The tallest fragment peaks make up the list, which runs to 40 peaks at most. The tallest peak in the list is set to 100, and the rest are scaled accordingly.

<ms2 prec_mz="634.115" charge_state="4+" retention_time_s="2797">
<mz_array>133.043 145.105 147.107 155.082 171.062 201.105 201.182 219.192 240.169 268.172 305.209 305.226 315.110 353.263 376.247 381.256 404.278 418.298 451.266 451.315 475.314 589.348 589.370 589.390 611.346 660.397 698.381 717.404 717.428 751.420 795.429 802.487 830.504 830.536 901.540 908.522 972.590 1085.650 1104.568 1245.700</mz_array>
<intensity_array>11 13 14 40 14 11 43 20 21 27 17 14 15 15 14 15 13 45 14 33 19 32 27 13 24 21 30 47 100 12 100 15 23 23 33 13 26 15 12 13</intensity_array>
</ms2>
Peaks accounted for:
y1 +K(+304.21) 451.315
y2 +C(+57.02) 611.346
y3 +S 698.381
y4 +P 795.429
y5 +L 908.522
b1 +(+304.21)-L 418.298
b2 +G 475.314
b3 +N 589.370
b4 +A 660.397
b5 +G 717.428
b6 +I 830.504
b7 +A 901.540
b8 +A 972.590
b9 +L 1085.650
b10 +C(+57.02) 1245.700
int. PG 155.082
int. C(+57.02)PG 315.110
immonium C(cam) 133.043
ID: (+304.21)-LGNAGIAALC(+57.02)PGLLLPSC(+57.02)K(+304.21)
Confidence: very high
Modified residues: an iTRAQ 8-plex tag on the N-terminus, carbamidomethylation on C10, carbamidomethylation on C18 and an iTRAQ 8-plex tag on K19
Chemical formula: C98[13C]14H193N29[15N]2O30S2
Calculated monoisotopic mass: 2532.4381 Da
Protein's organism: Mus musculus
Precursor neutral mass: 2532.431 Da
Residues whose order the peaks leave open: P11-L14

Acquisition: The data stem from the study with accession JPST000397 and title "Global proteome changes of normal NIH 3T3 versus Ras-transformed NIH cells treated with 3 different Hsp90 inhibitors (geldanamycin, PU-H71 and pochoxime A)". Sample from Mus musculus. Conditions of this sample: material: cultured fibroblast cells; time: 24 h treatment; medium: DMEM with 10% fetal bovine serum; mixed in run: normal NIH-3T3 and Ras-transformed NIH-3T3 cells treated with vehicle (DMSO), geldanamycin, PU-H71 or pochoxime A. Protease used: trypsin. MS/MS acquired on TripleTOF 5600.